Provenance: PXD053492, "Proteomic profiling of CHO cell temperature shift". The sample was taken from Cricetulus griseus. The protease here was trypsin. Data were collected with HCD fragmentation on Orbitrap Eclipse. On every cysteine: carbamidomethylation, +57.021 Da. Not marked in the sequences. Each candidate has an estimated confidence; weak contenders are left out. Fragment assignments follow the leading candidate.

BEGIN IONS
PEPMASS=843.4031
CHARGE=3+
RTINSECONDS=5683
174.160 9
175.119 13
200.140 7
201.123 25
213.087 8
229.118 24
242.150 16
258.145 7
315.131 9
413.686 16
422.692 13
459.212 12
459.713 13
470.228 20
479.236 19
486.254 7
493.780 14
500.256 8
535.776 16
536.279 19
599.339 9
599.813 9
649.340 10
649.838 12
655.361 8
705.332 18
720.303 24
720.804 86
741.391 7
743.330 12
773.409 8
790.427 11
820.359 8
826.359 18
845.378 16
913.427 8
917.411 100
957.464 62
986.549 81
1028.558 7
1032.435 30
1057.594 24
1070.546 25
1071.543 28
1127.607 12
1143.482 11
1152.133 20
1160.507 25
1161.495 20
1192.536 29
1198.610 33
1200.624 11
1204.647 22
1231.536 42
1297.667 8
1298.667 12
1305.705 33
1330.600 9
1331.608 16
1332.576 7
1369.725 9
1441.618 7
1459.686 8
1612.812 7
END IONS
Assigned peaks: y1 at 175.119, y6 at 705.332, y7 at 820.359, y8 at 917.411, y8++ at 459.212, y9 at 1032.435, y10 at 1160.507, y11 at 1231.536, y12 at 1330.600, b6 at 743.330, b7++ at 422.692, b8 at 957.464, b8++ at 479.236, b9 at 1070.546, b9++ at 535.776, b10 at 1198.610, b10++ at 599.813, b11 at 1297.667, b11++ at 649.340, y10-NH3 at 1143.482, y13-NH3 at 1441.618, b7-H2O at 826.359, b7-H2O++ at 413.686, b8-H2O++ at 470.228, int. VE-CO at 201.123, int. DP at 213.087, int. VE at 229.118, int. LQ at 242.150, int. AQD at 315.131, y8++ 13C at 459.713, b9++ 13C at 536.279, b11++ 13C at 649.838, b9 13C at 1071.543, b11 13C at 1298.667
Candidate peptides: {"NRDVEETLLQVAQDPDCGDVVR": "99%"}
Molecular formula: C103H170N32O40S; Precursor error: -3.9 ppm; Bond coverage: 12 of 21; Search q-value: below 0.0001; Protein: Phosphatidate cytidylyltransferase, mitochondrial (Tamm41, G3HVG5)